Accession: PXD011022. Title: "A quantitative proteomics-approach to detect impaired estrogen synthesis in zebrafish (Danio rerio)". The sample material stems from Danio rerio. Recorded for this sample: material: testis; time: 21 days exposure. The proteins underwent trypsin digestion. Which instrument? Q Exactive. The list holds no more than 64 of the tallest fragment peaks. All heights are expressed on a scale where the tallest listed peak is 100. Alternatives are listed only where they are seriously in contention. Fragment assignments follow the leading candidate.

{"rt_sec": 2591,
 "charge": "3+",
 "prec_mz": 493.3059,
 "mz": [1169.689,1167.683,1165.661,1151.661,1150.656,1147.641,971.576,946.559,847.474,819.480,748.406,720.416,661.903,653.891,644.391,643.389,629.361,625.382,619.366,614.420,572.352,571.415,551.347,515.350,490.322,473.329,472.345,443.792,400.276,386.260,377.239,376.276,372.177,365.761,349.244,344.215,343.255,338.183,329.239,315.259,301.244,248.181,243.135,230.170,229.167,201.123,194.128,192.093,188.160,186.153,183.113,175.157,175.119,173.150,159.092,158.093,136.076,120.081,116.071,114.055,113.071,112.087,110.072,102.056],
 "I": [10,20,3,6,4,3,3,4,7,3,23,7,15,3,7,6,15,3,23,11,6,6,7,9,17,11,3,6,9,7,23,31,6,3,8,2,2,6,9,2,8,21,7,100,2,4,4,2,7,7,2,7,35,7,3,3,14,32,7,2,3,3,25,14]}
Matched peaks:
tag ion	230.170
y1	175.119
imm F	120.081
b1	377.239
b4	748.406
b3	619.366
b2	490.322
imm E	102.056
y3-NH3	614.420
y2-NH3	515.350
a1	349.244
y7++	551.347
a4	720.416
b5	847.474
internal LEE	372.177
imm R-NH3	112.087
y1-NH3	158.093
y4++	365.761
y6-NH3	971.576
a5	819.480
Leading candidate: [+229.1629]-FLEEVVK[+229.1629]R (prob. 0.99)
Calculated mass: 1476.9070 Da
Precursor error: -7.5 ppm
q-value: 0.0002
Neutral mass: 1476.896 Da
Stretches of unproven order: V6-K7